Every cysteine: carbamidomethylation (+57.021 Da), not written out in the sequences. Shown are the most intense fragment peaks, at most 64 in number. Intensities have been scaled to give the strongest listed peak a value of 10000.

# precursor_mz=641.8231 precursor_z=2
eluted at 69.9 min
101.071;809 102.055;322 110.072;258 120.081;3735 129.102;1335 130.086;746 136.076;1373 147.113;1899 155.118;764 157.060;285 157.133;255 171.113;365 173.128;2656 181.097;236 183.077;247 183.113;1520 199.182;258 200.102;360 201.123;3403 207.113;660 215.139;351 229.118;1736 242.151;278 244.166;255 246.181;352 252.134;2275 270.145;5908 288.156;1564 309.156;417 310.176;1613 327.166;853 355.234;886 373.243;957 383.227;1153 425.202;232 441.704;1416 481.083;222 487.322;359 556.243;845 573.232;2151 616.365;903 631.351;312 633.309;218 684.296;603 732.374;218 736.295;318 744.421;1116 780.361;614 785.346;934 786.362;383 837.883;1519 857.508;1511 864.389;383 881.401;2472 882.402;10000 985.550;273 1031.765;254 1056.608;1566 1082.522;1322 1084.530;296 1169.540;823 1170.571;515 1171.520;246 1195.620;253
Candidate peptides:
#1 LSSLPTQMDYK - high, 99%
Formula: C56H91N13O19S
Calculated mass: 1281.6275 Da
Explained intensity: 61%
Protein: Signal peptidase complex subunit 1 (SPCS1, Q9Y6A9)
Location: 72-82
Protein's organism: Homo sapiens
Neutral mass: 1281.632 Da
Order not fixed by the main ion series: none
Fragment annotation: {"y(7)": 882.402, "b(3)-H2O": 270.145, "b(2)": 201.123, "a(2)": 173.128, "PTQMD internal": 573.232, "y(1)": 147.113, "y(2)": 310.176, "b(3)": 288.156, "b(2)-H2O": 183.113, "y(7)^2": 441.704, "immonium Y": 136.076, "y(1)-H2O": 129.102, "y(9)": 1082.522, "b(4)-H2O": 383.227, "y(6)": 785.346, "PTQ internal": 327.166, "y(4)": 556.243, "y(10)": 1169.540, "immonium Q": 101.071, "y(1)-NH3": 130.086, "y(5)": 684.296, "PTQ-H2O internal": 309.156, "y(7)-H2O": 864.389, "PTQMDY internal": 736.295, "y(3)": 425.202, "precursor-NH3^2": 633.309}

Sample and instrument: The sample analysed here came from Homo sapiens. Experimental condition: method: Q Exactive, LC-MS/MS. Fragmented using HCD.